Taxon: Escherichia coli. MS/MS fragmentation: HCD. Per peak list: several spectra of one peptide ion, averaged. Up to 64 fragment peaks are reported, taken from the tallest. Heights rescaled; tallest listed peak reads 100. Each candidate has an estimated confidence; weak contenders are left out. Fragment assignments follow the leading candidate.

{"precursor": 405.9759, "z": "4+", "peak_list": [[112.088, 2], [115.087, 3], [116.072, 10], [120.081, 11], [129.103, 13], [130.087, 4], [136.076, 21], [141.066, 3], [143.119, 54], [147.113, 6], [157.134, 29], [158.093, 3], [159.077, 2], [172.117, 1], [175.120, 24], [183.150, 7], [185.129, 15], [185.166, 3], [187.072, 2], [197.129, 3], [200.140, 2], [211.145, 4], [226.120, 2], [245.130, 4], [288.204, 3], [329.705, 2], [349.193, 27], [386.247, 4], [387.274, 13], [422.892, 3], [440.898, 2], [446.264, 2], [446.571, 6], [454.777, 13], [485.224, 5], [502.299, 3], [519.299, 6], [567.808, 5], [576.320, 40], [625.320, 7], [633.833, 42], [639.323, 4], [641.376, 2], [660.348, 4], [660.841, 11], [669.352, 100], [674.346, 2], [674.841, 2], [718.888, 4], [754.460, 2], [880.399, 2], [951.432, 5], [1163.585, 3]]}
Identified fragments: {"112.088": "imm(R-NH3)", "157.134": "a2", "158.093": "y1-NH3", "159.077": "AD-CO internal", "175.120": "y1", "185.129": "b2", "187.072": "AD internal", "288.204": "y2", "329.705": "y5²⁺", "386.247": "y6²⁺", "387.274": "y3", "422.892": "y10³⁺", "446.264": "y7-NH3²⁺", "446.571": "y11³⁺", "454.777": "y7²⁺", "502.299": "y4", "519.299": "y8²⁺", "567.808": "y9-NH3²⁺", "576.320": "y9²⁺", "625.320": "y10-NH3²⁺", "633.833": "y10²⁺", "641.376": "y5-NH3", "660.348": "y11-H2O²⁺", "660.841": "y11-NH3²⁺", "669.352": "y11²⁺", "718.888": "y12²⁺", "754.460": "y6-NH3"}
First choice: LAVADNEHLRDVLR [99%]
Modified residues: none
Monoisotopic mass: 1619.8744 Da
Explained intensity: 63%
Protein's organism: Escherichia coli